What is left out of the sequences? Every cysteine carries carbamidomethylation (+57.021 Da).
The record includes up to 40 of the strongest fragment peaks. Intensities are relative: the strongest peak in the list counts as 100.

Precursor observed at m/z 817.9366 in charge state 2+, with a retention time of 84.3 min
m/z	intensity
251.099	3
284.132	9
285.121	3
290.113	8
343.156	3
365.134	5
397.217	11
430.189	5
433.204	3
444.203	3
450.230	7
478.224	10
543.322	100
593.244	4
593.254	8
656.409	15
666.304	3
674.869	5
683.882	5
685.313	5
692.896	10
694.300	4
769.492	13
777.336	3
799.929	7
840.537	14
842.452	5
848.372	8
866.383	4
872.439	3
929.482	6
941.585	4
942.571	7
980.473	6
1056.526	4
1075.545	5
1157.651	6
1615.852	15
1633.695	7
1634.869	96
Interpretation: YSGGLDTTALIPWLK
Conf.: 75%
Competing matches: YSGGLDTTAIIPWLK 25%
These differ only by I and L, which have the same mass.
Measured neutral mass: 1633.859 Da
Peak annotations for the leading candidate:
  251.099 b2
  290.113 b3-H2O
  450.230 a5
  478.224 b5
  543.322 y4
  593.254 b6
  656.409 y5
  666.304 a7
  683.882 y13-H2O++
  692.896 y13++
  694.300 b7
  769.492 y6
  777.336 b8-H2O
  840.537 y7
  848.372 b9-H2O
  866.383 b9
  941.585 y8
  1157.651 y10
  1634.869 precursor

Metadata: Digest: trypsin.